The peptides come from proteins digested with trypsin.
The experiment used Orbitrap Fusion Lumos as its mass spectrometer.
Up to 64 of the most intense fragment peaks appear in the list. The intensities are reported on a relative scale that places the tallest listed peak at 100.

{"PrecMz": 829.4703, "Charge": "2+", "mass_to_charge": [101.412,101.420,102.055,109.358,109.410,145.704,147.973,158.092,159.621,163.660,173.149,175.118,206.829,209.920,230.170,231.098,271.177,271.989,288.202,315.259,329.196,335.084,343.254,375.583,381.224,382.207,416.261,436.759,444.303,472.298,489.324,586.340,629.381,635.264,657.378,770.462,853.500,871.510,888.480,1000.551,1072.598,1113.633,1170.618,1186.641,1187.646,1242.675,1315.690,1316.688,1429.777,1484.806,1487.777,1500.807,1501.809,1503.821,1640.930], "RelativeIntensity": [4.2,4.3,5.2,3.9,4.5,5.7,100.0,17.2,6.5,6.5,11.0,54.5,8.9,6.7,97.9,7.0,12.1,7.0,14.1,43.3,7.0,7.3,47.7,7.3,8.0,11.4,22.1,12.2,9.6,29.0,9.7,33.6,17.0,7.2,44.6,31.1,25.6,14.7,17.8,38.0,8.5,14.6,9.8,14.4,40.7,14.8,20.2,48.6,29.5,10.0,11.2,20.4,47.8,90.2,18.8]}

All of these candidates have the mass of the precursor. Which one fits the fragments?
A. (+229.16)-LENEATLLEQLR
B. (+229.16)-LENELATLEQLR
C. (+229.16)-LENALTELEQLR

Choice C, (+229.16)-LENALTELEQLR. Matching the b and y ions to the spectrum gives 13 for A, 12 for B and 16 for C.

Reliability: 99%
Peak annotations:
| m/z | ion |
|---|---|
| 230.170 | cleaved tag |
| 175.118 | y1 |
| 343.254 | b1 |
| 657.378 | b4 |
| 315.259 | a1 |
| 1000.551 | b7 |
| 586.340 | b3 |
| 770.462 | b5 |
| 472.298 | b2 |
| 853.500 | b6-H2O |
| 416.261 | y3 |
| 1315.690 | y11 |
| 888.480 | y7 |
| 158.092 | y1-NH3 |
| 629.381 | a4 |
| 1242.675 | b9 |
| 871.510 | b6 |
| 1113.633 | b8 |
| 1186.641 | y10 |
| 288.202 | y2 |
| 271.177 | y2-NH3 |
| 444.303 | a2 |
| 1072.598 | y9 |
| 231.098 | TE internal |
| 102.055 | imm E |